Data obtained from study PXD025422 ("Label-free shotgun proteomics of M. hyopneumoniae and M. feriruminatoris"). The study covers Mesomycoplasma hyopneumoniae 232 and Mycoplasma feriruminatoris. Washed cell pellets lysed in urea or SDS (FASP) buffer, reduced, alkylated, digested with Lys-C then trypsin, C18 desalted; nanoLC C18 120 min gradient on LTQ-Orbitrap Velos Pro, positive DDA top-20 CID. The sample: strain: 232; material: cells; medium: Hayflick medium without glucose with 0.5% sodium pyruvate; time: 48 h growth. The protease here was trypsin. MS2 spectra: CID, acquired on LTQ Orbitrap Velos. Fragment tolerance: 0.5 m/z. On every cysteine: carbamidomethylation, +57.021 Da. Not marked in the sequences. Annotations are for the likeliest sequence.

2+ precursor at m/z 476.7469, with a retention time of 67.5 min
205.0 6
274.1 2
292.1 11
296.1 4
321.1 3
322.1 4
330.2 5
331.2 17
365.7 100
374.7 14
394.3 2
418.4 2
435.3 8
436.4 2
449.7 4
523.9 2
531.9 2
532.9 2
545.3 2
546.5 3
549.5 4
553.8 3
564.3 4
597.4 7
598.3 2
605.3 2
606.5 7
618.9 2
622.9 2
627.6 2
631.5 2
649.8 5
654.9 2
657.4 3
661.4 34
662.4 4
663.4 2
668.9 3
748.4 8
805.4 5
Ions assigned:
* 205.0 = b2
* 274.1 = b3-18
* 292.1 = b3
* 322.1 = y2
* 331.2 = y5(2+)
* 365.7 = y6-18(2+)
* 374.7 = y6(2+)
* 435.3 = y3
* 436.4 = y3 13C
* 564.3 = y4
* 661.4 = y5
* 662.4 = y5 13C
* 748.4 = y6
* 805.4 = y7
Suggested sequence: FGSPELFR (prob. 0.99)
Mods: none | Theoretical neutral mass: 951.4814 Da | Precursor error: -2.3 ppm | Cleavages seen: 6 of 7 | Source protein: Threonine--tRNA ligase (thrS, Q5ZZU9) | Residues the ladder does not order: F7-R8